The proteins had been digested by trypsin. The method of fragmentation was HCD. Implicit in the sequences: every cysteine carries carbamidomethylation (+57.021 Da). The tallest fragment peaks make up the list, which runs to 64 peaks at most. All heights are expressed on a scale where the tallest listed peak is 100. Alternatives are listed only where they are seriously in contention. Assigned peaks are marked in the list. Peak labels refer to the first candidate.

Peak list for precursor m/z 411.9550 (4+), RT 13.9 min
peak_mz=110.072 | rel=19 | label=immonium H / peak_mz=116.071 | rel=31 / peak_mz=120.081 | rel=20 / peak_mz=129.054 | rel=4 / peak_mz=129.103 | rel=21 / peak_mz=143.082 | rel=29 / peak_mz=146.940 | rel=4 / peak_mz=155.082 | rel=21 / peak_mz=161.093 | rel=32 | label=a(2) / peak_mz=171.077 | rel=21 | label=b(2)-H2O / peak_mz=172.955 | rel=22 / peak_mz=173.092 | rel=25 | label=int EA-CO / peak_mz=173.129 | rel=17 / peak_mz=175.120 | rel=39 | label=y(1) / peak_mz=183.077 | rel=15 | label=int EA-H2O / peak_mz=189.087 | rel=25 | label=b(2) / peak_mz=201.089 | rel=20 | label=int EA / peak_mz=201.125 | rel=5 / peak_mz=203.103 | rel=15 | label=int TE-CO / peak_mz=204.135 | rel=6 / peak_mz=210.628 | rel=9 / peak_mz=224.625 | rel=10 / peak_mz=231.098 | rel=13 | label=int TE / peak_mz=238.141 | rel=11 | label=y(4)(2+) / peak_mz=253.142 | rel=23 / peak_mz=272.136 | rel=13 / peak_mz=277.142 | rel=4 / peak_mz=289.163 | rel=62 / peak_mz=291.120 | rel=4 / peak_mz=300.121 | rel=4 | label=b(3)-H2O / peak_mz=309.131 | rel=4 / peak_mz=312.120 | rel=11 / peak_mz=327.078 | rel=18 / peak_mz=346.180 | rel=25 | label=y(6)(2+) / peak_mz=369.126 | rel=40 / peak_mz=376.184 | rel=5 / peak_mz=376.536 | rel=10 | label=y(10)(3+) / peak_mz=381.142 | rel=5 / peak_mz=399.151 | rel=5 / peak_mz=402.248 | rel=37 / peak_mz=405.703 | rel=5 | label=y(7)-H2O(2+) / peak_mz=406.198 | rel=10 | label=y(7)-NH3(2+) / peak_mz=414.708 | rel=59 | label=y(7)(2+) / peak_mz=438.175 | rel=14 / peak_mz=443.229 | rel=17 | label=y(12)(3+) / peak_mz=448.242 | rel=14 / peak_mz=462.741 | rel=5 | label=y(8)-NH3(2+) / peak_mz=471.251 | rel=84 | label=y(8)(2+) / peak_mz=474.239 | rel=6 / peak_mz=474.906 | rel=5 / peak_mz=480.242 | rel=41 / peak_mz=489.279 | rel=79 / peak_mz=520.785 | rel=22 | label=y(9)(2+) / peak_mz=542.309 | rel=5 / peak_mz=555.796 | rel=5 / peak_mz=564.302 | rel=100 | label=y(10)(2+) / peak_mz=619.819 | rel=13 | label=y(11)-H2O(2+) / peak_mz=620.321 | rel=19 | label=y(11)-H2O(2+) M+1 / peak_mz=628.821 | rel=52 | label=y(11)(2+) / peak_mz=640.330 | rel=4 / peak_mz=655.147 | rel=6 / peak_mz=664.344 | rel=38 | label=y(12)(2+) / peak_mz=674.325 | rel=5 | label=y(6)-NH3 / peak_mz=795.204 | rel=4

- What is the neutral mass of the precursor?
  1643.791 Da, i.e. (m/z − 1.00728) × 4.

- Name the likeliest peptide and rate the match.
  STEAESVLHSEGSRR 99%

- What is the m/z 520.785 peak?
  The m/z 520.785 peak is y(9)(2+), meaning the last 9 residues (VLHSEGSRR), charge 2+.

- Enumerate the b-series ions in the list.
  b2.

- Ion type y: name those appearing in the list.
  y1, y4, y6, y7, y8, y9, y10, y11 and y12.